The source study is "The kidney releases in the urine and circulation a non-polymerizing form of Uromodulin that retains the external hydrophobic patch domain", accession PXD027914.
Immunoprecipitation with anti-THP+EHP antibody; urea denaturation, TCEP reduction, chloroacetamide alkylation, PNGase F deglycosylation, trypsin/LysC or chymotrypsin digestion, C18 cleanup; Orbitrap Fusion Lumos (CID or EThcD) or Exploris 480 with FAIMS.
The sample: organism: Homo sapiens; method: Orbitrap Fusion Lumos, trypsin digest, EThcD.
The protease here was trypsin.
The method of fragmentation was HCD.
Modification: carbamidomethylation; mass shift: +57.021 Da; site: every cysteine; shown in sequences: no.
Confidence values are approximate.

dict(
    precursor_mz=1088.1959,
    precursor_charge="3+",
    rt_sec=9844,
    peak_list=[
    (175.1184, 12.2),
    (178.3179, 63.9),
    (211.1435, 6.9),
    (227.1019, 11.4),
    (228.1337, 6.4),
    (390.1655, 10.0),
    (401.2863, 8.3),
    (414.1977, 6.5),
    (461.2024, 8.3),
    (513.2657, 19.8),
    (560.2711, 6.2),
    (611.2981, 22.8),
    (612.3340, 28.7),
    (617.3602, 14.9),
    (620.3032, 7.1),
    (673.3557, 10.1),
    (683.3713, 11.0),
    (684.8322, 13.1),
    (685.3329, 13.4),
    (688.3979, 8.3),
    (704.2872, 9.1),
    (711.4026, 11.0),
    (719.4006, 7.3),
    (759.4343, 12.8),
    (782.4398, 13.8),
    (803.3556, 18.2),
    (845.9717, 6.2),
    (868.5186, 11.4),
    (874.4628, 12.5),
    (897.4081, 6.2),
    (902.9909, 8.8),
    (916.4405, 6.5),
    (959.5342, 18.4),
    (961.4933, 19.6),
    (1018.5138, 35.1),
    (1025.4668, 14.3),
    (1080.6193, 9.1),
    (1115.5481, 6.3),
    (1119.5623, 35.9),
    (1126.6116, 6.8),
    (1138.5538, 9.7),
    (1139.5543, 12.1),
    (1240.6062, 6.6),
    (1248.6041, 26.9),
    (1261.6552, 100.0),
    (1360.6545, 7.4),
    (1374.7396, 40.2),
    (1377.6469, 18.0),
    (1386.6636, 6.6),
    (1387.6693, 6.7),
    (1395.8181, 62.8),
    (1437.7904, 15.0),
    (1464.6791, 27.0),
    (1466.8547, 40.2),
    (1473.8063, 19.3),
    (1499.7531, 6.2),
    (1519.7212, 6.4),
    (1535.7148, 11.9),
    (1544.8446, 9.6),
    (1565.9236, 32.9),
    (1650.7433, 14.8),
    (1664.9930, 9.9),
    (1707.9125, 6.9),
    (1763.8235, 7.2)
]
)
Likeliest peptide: SQGFKDYAQITFLLDASEETGSDAASELIR
Confidence in the match: firm
Modifications: none
Mass error: -0.6 ppm
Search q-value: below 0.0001
Neutral mass: 3261.566 Da
Fragment matches: y1 at 175.1184, y3 at 401.2863, b11-H2O 2+ at 611.2981, y5 at 617.3602, b11 2+ at 620.3032, b12-H2O 2+ at 684.8322, b12-H2O 2+ 13C at 685.3329, y6 at 688.3979, y7 at 759.4343, y8 at 874.4628, b8 at 897.4081, y9 at 961.4933, y10 at 1018.5138, b9 at 1025.4668, y11 at 1119.5623, b10 at 1138.5538, b10 13C at 1139.5543, y12 at 1248.6041, y13 at 1377.6469, b12 at 1386.6636, b12 13C at 1387.6693, y14 at 1464.6791, b13 at 1499.7531, y15 at 1535.7148, y16 at 1650.7433, y17 at 1763.8235
Another precursor seems to contribute: VGAVDAVVAPDKLAEAALNLIK, charge 2, m/z 1089.13; its peaks: b3 at 228.1337, b6 at 513.2657, b7 at 612.3340, b8 at 711.4026, b9 at 782.4398, y13 at 1395.8181, y14 at 1466.8547, y15 at 1565.9236, y16 at 1664.9930